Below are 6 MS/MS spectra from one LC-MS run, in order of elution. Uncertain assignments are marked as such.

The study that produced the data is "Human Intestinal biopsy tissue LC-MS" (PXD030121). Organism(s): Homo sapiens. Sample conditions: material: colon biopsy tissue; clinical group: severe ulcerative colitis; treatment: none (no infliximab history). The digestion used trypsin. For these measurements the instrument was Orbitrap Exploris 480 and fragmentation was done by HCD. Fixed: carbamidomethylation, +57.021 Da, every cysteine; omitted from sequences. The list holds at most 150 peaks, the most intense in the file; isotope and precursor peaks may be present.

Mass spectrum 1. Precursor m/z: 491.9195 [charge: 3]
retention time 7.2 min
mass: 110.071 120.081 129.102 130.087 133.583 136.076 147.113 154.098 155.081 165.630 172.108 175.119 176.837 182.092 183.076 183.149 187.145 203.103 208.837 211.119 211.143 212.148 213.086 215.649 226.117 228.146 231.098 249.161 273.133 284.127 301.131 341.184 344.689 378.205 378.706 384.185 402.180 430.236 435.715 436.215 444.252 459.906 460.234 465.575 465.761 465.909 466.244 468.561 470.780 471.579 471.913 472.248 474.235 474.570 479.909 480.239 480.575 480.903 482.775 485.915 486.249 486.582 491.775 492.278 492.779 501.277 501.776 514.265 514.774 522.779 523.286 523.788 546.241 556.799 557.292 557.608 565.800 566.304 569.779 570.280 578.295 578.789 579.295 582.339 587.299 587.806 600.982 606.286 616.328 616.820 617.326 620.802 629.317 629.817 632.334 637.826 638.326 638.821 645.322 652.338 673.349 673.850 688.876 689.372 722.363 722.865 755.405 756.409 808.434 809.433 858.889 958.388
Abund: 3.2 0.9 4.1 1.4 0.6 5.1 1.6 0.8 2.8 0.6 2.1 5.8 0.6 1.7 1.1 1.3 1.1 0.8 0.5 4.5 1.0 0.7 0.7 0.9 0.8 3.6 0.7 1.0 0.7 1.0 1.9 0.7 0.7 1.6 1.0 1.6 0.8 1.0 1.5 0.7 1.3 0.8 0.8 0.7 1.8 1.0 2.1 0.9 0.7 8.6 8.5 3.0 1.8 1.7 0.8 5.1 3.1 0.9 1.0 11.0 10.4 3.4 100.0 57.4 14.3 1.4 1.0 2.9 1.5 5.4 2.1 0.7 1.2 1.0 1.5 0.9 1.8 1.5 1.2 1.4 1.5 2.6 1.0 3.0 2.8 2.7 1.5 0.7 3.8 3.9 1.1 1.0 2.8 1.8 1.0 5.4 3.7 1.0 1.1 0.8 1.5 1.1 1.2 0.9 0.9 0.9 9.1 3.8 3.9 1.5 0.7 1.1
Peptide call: QATENAK(+43.01)EEVRR [fairly high, 90%]
Formula: C58H100N22O23
Backbone bonds with an ion: 9 of 11
Order not fixed by the main ion series: V10-R11
Labelled peaks:
- a2, 172.108
- y1, 175.119
- b2-H2O, 182.092
- b2-NH3, 183.076
- y3 2+, 215.649
- b3-NH3, 284.127
- y5 2+, 344.689
- y6 2+, 430.236
- y7 2+, 465.761
- prec-H2O 3+, 485.915
- prec-H2O 3+ 13C, 486.249
- prec-H2O 3+ 13C2, 486.582
- y8-NH3 2+, 514.265
- y8 2+, 522.779
- y8 2+ 13C, 523.286
- y8 2+ 13C2, 523.788
- y9-H2O 2+, 578.295
- y9-NH3 2+, 578.789
- y9-NH3 2+ 13C, 579.295
- y9 2+, 587.299
- y9 2+ 13C, 587.806
- y10-NH3 2+, 629.317
- y10-NH3 2+ 13C, 629.817
- y10 2+, 637.826
- y10 2+ 13C, 638.326
- y11 2+, 673.349
- y11 2+ 13C, 673.850

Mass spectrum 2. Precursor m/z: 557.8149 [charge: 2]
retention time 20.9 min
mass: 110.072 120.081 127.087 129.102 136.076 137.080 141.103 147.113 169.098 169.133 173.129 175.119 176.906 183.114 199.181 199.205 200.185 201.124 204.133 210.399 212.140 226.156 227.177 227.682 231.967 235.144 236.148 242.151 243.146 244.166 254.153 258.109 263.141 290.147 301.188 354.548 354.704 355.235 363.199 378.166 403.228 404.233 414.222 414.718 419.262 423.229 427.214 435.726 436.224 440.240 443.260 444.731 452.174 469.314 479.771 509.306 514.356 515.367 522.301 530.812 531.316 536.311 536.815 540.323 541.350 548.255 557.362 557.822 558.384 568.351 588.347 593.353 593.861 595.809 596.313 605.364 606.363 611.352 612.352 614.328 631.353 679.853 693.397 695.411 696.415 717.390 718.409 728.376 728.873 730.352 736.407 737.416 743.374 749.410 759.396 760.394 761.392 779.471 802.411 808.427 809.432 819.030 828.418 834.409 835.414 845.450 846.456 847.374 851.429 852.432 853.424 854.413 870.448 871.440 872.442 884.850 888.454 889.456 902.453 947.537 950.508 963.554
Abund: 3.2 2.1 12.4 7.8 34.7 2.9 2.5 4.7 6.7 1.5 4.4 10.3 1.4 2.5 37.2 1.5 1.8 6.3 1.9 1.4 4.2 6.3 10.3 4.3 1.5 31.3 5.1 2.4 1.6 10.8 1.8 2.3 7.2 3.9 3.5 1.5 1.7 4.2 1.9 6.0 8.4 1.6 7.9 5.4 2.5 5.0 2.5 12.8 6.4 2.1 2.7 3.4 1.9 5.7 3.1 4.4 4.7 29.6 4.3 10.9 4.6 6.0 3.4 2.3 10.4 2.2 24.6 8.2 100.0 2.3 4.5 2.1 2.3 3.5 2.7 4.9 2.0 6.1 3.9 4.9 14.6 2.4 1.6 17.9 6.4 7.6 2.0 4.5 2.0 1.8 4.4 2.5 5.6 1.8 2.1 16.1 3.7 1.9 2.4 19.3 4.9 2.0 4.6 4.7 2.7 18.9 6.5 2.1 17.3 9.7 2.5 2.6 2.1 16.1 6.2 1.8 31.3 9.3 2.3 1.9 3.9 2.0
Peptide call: LIQEGK(+43.01)LDR [fairly high, 90%]
Formula: C47H83N15O16
Backbone bonds with an ion: 6 of 8
Order not fixed by the main ion series: G5-K6
Labelled peaks:
- y1, 175.119
- a2, 199.181
- a2 13C, 200.185
- b2, 227.177
- y2, 290.147
- b3, 355.235
- y3, 403.228
- y3 13C, 404.233
- y7-H2O 2+, 435.726
- y7-H2O 2+ 13C, 436.224
- y7 2+, 444.731
- y5-NH3, 614.328
- y5, 631.353
- y6-NH3, 743.374
- y6, 760.394
- y6 13C, 761.392
- y7-H2O, 870.448
- y7, 888.454
- y7 13C, 889.456

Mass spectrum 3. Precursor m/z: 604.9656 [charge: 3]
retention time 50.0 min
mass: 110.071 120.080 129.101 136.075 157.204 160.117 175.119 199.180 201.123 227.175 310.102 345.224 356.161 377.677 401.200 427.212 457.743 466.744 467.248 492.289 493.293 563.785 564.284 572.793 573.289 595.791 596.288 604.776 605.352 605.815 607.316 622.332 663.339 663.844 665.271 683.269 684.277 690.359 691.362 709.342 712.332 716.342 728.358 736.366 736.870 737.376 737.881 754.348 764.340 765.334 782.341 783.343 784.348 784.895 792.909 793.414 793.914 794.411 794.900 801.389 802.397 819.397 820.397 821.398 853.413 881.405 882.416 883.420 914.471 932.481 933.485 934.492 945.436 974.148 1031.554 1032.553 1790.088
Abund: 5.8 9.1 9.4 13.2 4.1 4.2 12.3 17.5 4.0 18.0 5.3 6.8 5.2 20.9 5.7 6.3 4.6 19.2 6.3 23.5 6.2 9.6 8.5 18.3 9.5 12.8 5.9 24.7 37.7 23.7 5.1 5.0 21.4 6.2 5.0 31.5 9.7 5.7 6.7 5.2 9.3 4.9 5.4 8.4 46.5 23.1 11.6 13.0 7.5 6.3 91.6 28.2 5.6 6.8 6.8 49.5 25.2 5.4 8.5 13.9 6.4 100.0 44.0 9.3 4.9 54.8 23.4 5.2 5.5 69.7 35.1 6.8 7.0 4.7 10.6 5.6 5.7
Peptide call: ASQHGSDVVIET(-18.01)DFGLR [medium, 80%]; or ASQHGSDVVIE(-18.01)TDFGLR [very low, 5%]
Localization is not certain.
Labelled peaks (best match):
- Imm-H, 110.071
- Imm-F, 120.080
- y1, 175.119
- y3, 345.224
- y7-H2O 2+, 401.200
- y8-H2O 2+, 457.743
- y8 2+, 466.744
- y8 2+ 13C, 467.248
- y4, 492.289
- y4 13C, 493.293
- y5, 607.316
- b7-H2O, 665.271
- b7, 683.269
- b7 13C, 684.277
- y6, 690.359
- b15-H2O 2+, 754.348
- b8-H2O, 764.340
- b8, 782.341
- b8 13C, 783.343
- b8 13C2, 784.348
- y7-H2O, 801.389
- y7-H2O 13C, 802.397
- y7, 819.397
- y7 13C, 820.397
- y7 13C2, 821.398
- a9, 853.413
- b9, 881.405
- b9 13C, 882.416
- b9 13C2, 883.420
- y8-H2O, 914.471
- y8, 932.481
- y8 13C, 933.485
- y8 13C2, 934.492
- y9, 1031.554
- y9 13C, 1032.553

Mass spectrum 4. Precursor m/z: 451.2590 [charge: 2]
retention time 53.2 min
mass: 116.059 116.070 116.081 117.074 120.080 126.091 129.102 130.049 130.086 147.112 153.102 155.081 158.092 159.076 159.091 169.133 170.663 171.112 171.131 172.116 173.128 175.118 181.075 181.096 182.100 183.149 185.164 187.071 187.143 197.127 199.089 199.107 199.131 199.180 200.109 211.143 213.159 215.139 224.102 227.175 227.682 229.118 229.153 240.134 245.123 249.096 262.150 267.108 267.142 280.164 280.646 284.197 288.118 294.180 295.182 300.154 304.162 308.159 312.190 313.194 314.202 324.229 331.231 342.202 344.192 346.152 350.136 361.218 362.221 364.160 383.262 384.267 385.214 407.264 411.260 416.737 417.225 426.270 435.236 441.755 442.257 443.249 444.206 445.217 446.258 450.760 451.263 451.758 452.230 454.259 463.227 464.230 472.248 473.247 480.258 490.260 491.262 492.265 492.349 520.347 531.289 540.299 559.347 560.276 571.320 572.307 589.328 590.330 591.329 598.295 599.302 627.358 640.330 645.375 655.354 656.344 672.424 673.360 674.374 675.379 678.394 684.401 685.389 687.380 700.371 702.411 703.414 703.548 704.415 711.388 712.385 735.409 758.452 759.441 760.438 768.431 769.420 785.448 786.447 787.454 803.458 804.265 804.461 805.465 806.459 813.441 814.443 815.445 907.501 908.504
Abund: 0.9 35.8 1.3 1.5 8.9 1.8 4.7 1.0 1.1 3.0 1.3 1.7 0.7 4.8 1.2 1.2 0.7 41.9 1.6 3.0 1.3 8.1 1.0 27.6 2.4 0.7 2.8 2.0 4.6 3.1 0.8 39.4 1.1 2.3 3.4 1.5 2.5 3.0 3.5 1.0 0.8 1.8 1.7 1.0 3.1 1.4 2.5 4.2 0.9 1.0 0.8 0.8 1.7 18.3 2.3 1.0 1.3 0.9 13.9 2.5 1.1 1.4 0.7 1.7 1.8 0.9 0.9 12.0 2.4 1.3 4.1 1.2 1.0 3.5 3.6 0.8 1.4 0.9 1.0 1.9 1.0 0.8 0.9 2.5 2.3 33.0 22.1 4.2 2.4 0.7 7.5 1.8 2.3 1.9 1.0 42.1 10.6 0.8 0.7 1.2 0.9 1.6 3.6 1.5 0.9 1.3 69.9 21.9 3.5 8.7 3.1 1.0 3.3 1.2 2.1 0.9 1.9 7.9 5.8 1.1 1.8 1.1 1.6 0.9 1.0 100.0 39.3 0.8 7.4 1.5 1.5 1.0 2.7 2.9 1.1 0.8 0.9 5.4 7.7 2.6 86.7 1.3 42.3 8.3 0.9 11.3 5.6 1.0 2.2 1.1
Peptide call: EHPVPLLP [fairly high, 85%]
Formula: C43H68N10O11
Backbone bonds with an ion: 6 of 7
Termini: one end was not made by the enzyme
Order not fixed by the main ion series: E1-H2
Labelled peaks:
- y1, 116.070
- y1 13C, 117.074
- y2-H2O, 211.143
- y2, 229.153
- b2-H2O, 249.096
- b2, 267.108
- b5 2+, 280.646
- y3-H2O, 324.229
- b3-H2O, 346.152
- b3, 364.160
- a4, 435.236
- b4-H2O, 445.217
- b4, 463.227
- b4 13C, 464.230
- b5, 560.276
- b6-H2O, 655.354
- b6, 673.360
- a7, 758.452
- b7-H2O, 768.431
- b7, 786.447
- b7 13C, 787.454

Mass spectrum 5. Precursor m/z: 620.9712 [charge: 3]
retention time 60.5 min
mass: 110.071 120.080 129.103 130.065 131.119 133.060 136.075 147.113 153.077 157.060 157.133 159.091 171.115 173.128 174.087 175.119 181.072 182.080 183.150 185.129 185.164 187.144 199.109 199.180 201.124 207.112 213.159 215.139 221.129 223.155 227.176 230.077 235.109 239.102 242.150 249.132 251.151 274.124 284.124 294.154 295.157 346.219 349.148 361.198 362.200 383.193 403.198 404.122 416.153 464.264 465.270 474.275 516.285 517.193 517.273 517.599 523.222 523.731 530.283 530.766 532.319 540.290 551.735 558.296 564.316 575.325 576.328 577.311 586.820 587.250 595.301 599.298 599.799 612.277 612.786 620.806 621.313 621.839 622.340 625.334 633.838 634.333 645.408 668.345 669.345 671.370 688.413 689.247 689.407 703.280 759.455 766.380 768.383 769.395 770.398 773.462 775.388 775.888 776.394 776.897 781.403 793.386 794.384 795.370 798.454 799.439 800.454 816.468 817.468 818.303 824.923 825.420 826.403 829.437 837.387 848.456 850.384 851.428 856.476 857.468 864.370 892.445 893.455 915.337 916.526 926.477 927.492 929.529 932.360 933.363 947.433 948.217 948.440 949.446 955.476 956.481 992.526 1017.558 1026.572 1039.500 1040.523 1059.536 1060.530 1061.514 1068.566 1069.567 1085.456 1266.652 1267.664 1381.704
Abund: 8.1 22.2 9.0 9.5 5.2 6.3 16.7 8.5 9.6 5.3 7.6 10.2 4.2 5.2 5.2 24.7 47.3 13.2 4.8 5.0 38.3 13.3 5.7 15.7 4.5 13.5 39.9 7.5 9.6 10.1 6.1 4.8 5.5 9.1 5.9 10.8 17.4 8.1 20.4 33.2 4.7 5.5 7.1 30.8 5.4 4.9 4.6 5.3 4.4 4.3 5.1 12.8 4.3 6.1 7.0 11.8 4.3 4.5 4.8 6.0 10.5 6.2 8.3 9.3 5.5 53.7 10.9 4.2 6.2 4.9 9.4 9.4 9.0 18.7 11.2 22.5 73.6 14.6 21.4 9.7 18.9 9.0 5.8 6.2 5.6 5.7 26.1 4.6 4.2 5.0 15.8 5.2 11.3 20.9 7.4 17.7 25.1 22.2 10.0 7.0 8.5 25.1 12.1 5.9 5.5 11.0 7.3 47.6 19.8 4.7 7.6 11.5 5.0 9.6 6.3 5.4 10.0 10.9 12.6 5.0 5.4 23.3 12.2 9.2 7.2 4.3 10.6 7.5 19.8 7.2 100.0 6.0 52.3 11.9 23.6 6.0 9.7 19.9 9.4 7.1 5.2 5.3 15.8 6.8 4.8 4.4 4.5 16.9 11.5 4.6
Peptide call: ICDQWDNLGALTQK(+43.01)R [fairly high, 90%]
Formula: C78H125N25O26S
Backbone bonds with an ion: 11 of 14
Order not fixed by the main ion series: I1-C2, D3-W5
Labelled peaks:
- Imm-W, 159.091
- y1, 175.119
- b2, 274.124
- y2, 346.219
- y3, 474.275
- y4-NH3, 558.296
- y4, 575.325
- y4 13C, 576.328
- y5, 688.413
- b5, 703.280
- y6, 759.455
- y7-H2O, 798.454
- y7-NH3, 799.439
- y7, 816.468
- y7 13C, 817.468
- b6, 818.303
- b7-NH3, 915.337
- b7, 932.360
- b7 13C, 933.363
- y9-NH3, 1026.572
- b9-NH3, 1085.456

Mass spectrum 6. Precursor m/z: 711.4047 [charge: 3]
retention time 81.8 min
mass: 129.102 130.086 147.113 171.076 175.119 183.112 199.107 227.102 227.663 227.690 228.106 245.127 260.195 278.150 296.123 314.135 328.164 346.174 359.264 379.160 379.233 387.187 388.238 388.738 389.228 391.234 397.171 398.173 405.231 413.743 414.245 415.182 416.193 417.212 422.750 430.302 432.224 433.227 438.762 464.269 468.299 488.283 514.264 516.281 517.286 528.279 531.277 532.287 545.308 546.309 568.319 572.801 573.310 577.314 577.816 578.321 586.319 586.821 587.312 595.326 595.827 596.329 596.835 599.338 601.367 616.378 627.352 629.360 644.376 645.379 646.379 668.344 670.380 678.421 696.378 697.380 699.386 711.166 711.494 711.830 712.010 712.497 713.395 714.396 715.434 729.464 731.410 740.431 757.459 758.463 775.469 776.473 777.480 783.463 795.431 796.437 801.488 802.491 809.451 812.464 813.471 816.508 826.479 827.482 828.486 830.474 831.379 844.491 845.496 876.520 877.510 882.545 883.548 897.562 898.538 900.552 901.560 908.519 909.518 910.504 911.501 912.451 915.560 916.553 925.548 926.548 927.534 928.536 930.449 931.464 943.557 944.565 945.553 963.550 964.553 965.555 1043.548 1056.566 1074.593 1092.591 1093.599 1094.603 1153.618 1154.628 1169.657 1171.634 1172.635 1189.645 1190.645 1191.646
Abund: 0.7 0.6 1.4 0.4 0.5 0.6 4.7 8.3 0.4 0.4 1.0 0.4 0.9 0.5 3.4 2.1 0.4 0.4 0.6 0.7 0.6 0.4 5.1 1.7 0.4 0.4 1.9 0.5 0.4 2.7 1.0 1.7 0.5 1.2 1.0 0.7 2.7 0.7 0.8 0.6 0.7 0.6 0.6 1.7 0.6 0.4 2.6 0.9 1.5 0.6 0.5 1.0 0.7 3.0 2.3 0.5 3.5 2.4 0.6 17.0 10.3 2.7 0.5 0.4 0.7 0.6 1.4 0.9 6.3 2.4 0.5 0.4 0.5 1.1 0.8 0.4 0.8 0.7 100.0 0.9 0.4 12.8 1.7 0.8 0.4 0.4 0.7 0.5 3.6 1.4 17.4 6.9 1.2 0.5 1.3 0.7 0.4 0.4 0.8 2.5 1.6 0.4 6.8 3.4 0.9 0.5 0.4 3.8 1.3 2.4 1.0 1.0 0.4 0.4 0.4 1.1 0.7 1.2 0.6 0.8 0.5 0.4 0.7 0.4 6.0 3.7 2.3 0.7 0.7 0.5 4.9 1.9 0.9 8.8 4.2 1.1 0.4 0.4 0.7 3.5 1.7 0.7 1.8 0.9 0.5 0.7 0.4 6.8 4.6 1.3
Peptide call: (+43.01)-LPYKVLSVPESTPFTAVLK [fairly high, 85%]
Formula: C101H162N22O28
Backbone bonds with an ion: 15 of 18
Order not fixed by the main ion series: L1-Y3, F14-T15
Labelled peaks:
- a1, 129.102
- y1-NH3, 130.086
- y1, 147.113
- internal TP, 199.107
- internal PE, 227.102
- internal PE 13C, 228.106
- internal PF, 245.127
- y2, 260.195
- internal PES-H2O, 296.123
- internal PES, 314.135
- internal TPF-H2O, 328.164
- internal TPF, 346.174
- y3, 359.264
- b6 2+, 379.233
- y7 2+, 388.238
- y7 2+ 13C, 388.738
- internal YKV, 391.234
- b7-H2O 2+, 413.743
- b7-H2O 2+ 13C, 414.245
- internal PEST, 415.182
- b3, 417.212
- b7 2+, 422.750
- y4, 430.302
- y8 2+, 438.762
- internal PYKV, 488.283
- internal PFTAV, 516.281
- internal PFTAV 13C, 517.286
- b4-NH3, 528.279
- b4, 545.308
- b4 13C, 546.309
- y11-H2O 2+, 586.319
- y11-H2O 2+ 13C, 586.821
- y11 2+, 595.326
- y11 2+ 13C, 595.827
- y11 2+ 13C2, 596.329
- y11 2+ 13C3, 596.835
- internal PYKVL, 601.367
- a5, 616.378
- b5-NH3, 627.352
- internal PFTAVL, 629.360
- b5, 644.376
- b5 13C, 645.379
- b5 13C2, 646.379
- y6, 678.421
- a6, 729.464
- b6-NH3, 740.431
- b6, 757.459
- b6 13C, 758.463
- y7, 775.469
- y7 13C, 776.473
- y7 13C2, 777.480
- b7-H2O, 826.479
- b7-H2O 13C, 827.482
- b7-H2O 13C2, 828.486
- b7, 844.491
- b7 13C, 845.496
- y8, 876.520
- a8, 915.560
- b8-H2O, 925.548
- b8-H2O 13C, 926.548
- b8, 943.557
- b8 13C, 944.565
- y9, 963.550
- y9 13C, 964.553
- y9 13C2, 965.555
- y10, 1092.591
- y10 13C, 1093.599
- y10 13C2, 1094.603
- b10, 1169.657
- y11-H2O, 1171.634
- y11-H2O 13C, 1172.635
- y11, 1189.645
- y11 13C, 1190.645
- y11 13C2, 1191.646